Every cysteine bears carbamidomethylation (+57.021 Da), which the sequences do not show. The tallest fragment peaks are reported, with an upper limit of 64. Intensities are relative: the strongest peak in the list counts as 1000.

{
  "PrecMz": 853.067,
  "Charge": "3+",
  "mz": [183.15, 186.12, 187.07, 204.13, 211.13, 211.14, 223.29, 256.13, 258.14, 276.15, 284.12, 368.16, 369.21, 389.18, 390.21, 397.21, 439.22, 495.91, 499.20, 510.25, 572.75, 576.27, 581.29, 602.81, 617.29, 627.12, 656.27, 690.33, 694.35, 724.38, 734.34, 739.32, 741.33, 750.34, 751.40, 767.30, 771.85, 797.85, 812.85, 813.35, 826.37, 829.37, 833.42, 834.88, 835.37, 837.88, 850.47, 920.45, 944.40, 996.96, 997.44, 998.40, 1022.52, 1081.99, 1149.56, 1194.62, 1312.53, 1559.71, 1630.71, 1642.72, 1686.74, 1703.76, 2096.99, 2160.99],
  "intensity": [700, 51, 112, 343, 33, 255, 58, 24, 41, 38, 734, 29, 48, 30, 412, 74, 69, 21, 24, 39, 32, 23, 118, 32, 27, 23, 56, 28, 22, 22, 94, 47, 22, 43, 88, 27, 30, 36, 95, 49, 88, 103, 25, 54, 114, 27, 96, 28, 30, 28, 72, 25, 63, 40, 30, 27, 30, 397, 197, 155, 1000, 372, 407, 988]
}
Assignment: DAPLPASM(+15.99)QAHEEAAGDVGLAAYEK
Estimated probability: 99%
Modified residues: oxidation on M8 | Monoisotopic mass: 2556.1802 Da | Share of listed intensity explained: 35% | Bond coverage: 11 of 24 | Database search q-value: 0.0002 | Protein match: Uncharacterized protein (NVIE_010650, A0A060HNZ6) | Protein positions: 72-96 | Species: Nitrososphaera viennensis
Fragment assignments: b2 (187.07), a3 (256.13), y2-H2O (258.14), y2 (276.15), b3 (284.12), a4 (369.21), b4 (397.21), y3 (439.22), y4 (510.25), y5 (581.29), y7 (751.40), y8 (850.47), y19++ (996.96), y10 (1022.52), y21-CH4SO (2096.99), y21 (2160.99)

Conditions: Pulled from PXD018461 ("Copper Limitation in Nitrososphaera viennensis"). Sample from Nitrososphaera viennensis EN76. Experimental condition: strain: EN76; material: cells; treatment: copper limitation (TETA chelator); time: 13 days; extract: TRIzol protein extract. Cleavage enzyme: trypsin. The peptides were measured on Q Exactive Plus. Peaks come from MaxQuant's processed lists, in which most multiply charged fragments are given as 1+.